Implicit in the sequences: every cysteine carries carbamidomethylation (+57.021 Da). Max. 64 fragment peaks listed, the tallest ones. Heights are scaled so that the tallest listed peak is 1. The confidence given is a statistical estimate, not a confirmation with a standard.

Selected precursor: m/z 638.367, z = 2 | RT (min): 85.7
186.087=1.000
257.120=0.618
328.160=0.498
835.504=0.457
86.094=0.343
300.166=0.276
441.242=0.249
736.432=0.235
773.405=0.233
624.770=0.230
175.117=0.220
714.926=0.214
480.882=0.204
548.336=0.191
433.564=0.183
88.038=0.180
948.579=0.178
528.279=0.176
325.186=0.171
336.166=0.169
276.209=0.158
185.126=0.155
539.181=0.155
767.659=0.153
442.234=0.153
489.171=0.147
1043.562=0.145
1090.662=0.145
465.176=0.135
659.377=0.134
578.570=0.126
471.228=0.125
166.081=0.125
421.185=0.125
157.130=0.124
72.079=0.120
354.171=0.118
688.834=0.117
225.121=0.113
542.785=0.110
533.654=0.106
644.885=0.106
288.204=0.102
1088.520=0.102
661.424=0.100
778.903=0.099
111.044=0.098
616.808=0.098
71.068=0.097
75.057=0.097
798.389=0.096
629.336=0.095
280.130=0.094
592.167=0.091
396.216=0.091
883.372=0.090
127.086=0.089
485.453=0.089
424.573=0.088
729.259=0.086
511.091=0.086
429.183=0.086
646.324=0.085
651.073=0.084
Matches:
#1 GQAAISSIIFLR (90%)
Modified residues: none
Molecular formula: C58H98N16O16
Calculated mass: 1274.7347 Da
Explained intensity: 39%
Backbone bonds with an ion: 7 of 11
Protein match: Protein FATTY ACID EXPORT 3 (L484_012021, W9QS60)
Precursor neutral mass: 1274.719 Da
Assignments:
ion	m/z
b(2)	186.087
b(3)	257.120
b(4)	328.160
y(7)	835.504
immonium L/I	86.094
a(4)	300.166
b(5)	441.242
y(1)	175.117
y(8)	948.579
b(6)	528.279
y(10)	1090.662
y(2)	288.204

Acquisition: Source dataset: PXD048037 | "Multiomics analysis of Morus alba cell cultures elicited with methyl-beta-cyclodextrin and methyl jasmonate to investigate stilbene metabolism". Species sampled: Morus alba. Experimental condition: material: suspension culture cells; extract: total protein, phenol extraction, tryptic digest. Peptides were produced with trypsin as the protease. Instrument = 6550 iFunnel Q-TOF LC/MS; fragmentation = CID.